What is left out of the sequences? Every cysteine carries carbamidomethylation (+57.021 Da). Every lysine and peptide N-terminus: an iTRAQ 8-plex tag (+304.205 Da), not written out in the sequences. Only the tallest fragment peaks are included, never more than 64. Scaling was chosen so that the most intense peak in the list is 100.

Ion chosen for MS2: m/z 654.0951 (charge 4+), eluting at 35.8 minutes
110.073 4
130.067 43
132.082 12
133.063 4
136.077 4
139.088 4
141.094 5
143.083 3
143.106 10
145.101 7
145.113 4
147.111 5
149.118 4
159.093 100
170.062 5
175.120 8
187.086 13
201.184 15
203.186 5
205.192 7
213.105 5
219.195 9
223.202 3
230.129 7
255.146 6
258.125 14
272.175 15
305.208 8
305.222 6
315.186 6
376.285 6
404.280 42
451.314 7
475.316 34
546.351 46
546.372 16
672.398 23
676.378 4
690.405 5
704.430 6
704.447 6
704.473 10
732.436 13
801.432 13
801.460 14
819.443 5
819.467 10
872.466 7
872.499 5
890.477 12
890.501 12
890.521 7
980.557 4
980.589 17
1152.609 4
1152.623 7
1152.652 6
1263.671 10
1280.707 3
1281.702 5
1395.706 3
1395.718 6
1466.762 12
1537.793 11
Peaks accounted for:
y1	175.120
y2	272.175
y3	704.473
y5	980.589
y7	1152.623
y8	1280.707
y9	1395.718
y10	1466.762
y11	1537.793
b1	404.280
b2	475.316
b3	546.351
b4	732.436
b5	819.467
b6	890.501
y2-NH3	255.146
y8-NH3	1263.671
b5-H2O	801.460
b6-H2O	872.499
a1	376.285
int. AA	143.083
int. AW-CO	230.129
int. AW	258.125
imm W	159.093
Peptide call: VAAWSAWAADQGDFEKPR
Confidence: very strong
Other candidates: none close
PTMs: only the fixed ones | Calculated monoisotopic mass: 2612.3597 Da | Mass error: -3.2 ppm | Intensity explained: 56% | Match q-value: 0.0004 | From protein: SH3 domain-containing protein (EPS8, A0ABI7Z1D7) | Measured neutral mass: 2612.351 Da

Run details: The sample was taken from Felis catus. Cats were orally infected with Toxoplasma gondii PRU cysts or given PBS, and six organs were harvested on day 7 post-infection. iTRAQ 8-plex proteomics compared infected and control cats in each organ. Sample details: time: 7 days post-infection. The digesting enzyme was trypsin. Instrument of acquisition: TripleTOF 5600.